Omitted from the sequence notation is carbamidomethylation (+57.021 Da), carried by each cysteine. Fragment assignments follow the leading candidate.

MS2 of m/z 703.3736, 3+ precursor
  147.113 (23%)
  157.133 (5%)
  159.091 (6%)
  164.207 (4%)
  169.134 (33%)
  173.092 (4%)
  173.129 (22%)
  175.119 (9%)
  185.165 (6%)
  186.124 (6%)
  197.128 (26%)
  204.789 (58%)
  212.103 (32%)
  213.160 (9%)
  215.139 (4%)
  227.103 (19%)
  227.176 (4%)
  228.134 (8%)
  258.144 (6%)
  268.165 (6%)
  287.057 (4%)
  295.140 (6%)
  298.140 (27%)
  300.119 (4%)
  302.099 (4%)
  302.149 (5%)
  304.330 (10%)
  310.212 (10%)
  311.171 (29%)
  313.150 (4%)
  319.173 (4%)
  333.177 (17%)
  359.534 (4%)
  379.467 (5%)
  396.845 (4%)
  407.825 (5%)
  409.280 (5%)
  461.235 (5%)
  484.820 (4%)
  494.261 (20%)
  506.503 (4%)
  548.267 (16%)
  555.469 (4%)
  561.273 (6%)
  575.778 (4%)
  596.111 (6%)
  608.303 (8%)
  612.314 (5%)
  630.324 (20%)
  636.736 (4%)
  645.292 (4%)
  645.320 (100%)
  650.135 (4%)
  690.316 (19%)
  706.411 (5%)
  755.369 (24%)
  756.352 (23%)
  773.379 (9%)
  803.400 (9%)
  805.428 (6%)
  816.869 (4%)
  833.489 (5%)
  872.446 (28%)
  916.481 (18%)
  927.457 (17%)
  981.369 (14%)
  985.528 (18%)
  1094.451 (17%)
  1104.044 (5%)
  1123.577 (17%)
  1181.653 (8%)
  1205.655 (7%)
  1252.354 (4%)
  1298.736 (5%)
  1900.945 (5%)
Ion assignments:
147.113 → y1
333.177 → y3
461.235 → y4
548.267 → y5
645.320 → y6
773.379 → y7
872.446 → y8
985.528 → y9
1181.653 → y11
173.092 → b2
630.324 → b6
927.457 → b9
1123.577 → b11
258.144 → y2-18
755.369 → y7-18
756.352 → y7-17
302.149 → b3-18
612.314 → b6-18
268.165 → internal APV
295.140 → internal QPS-18
298.140 → internal PEA
310.212 → internal PVI
311.171 → internal PNV
313.150 → internal QPS
409.280 → internal PVIV
494.261 → internal PEAPV
608.303 → internal PNVPEA
What it could be: {"ATFPNVPEAPVIVQPSQGEK": "almost certain, 99%"}
Chemical formula: C95H150N24O30 | Calculated monoisotopic mass: 2107.0950 Da | Precursor error: +1.9 ppm | Share of listed intensity explained: 50% | Stretches of unproven order: A1-T2, F3-V6, P7-A9, P10-V11, G18-E19

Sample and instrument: The proteins underwent trypsin digestion. Acquisition was done on Q Exactive.